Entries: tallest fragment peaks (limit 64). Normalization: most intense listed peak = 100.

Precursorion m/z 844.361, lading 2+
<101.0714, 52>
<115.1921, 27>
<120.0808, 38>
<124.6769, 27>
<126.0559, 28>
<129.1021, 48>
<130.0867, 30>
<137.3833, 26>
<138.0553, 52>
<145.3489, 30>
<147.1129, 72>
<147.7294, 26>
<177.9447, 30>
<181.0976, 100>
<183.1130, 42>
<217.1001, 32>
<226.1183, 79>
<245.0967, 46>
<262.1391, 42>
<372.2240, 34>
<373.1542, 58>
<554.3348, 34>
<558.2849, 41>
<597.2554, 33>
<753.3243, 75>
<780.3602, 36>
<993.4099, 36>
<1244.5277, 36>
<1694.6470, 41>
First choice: M(ox)PQASFQEM(ox)GGMVDK
Match probability: 65%
Other possibilities: M(ox)PQASFQEMGGM(ox)VDK, probability 25%
From protein: Albumin 1 (alb1, P21848) | Position in protein: 241-255 | Protein's organism: Salmo salar
Annotated peaks (first sequence): 101.0714 immonium Q, 120.0808 immonium F, 129.1021 y1-H2O, 130.0867 y1-NH3, 147.1129 y1, 181.0976 b2-CH4SO, 217.1001 a2, 245.0967 b2, 262.1391 y2, 373.1542 b3, 753.3243 y7, 993.4099 y9-NH3, 1244.5277 y11

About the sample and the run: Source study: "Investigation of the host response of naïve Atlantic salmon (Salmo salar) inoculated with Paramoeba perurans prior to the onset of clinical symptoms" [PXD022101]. The sample was sourced from Salmo salar. Serum diluted in Tris/SDS buffer, reduced with DTT, FASP clean-up, iodoacetamide alkylation, trypsin digestion, C18 StageTip desalting; 60 min C18 nanoLC gradient, Q Exactive data-dependent top-12 HCD, label-free. Cleavage enzyme: trypsin. Precursors were fragmented using HCD; instrument: Q Exactive.